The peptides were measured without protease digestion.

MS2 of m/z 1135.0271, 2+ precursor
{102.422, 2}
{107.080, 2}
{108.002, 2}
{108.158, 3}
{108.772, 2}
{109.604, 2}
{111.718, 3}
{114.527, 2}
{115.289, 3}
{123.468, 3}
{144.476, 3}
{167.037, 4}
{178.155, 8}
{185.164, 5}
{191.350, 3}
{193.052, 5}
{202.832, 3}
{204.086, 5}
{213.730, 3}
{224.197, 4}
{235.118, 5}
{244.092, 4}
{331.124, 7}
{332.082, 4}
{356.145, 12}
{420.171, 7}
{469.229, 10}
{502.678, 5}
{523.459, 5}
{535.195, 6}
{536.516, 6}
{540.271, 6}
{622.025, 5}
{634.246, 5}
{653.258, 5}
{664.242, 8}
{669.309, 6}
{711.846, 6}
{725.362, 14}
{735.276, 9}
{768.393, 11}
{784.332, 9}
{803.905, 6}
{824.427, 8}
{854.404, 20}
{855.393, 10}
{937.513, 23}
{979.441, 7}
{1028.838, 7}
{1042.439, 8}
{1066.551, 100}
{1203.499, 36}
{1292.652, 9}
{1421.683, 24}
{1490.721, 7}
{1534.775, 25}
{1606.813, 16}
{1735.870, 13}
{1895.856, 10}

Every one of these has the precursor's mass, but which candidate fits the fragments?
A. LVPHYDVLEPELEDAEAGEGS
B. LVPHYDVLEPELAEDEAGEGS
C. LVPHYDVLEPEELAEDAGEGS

Candidate C, LVPHYDVLEPEELAEDAGEGS. Matched b and y ions per candidate: 9 for A, 8 for B and 12 for C.

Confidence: 99%
Labelled peaks:
- a2, 185.164
- PH internal, 235.118
- DAG internal, 244.092
- y4-H2O, 331.124
- EPE internal, 356.145
- y5, 420.171
- LEPE internal, 469.229
- y6, 535.195
- y7, 664.242
- PEELAE internal, 669.309
- b6, 725.362
- y8, 735.276
- b7, 824.427
- b8, 937.513
- b9, 1066.551
- y12, 1203.499
- b11, 1292.652
- b12, 1421.683
- b13, 1534.775